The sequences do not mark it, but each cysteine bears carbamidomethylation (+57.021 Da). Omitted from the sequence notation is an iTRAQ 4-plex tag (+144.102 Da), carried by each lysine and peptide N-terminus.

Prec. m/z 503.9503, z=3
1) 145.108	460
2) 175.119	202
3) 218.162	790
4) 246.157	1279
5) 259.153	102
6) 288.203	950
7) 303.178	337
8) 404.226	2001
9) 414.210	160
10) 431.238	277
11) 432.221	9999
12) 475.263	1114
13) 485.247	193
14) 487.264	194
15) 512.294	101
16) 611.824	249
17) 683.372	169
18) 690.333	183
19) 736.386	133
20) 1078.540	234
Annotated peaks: no ion series assigned
Candidate peptides: no reliable match
Observed mass: 1508.829 Da

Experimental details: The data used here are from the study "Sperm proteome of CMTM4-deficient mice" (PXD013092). The sample under study is from Mus musculus. For digestion, trypsin was used. MS instrument: Q Exactive.